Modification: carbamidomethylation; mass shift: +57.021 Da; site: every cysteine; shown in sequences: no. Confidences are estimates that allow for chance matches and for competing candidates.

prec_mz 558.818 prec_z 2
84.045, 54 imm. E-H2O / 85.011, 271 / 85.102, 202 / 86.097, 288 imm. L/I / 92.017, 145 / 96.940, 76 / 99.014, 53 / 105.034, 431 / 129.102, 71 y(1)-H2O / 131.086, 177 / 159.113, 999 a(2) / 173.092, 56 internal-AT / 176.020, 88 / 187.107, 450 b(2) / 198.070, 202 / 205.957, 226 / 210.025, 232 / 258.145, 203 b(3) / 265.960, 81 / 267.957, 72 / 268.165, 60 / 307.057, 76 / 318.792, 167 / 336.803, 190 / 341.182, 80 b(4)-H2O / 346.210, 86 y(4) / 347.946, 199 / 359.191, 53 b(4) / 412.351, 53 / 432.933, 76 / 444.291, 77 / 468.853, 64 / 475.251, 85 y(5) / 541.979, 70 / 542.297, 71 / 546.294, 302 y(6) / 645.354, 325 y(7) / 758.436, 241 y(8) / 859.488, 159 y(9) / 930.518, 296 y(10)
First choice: SVATLVAEGAAK, probability 99%
Formula: C48H85N13O17 | Theoretical neutral mass: 1115.6186 Da | Share of listed intensity explained: 53% | Cleavages seen: 7 of 11 | Taxon: Trypanosoma cruzi | Order taken from the database: S1-V2, G9-K12

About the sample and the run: Species listed for the study: Leishmania tarentolae and Trypanosoma cruzi strain CL Brener. Enzyme used for proteolysis: trypsin. Acquisition instrument: Q Exactive.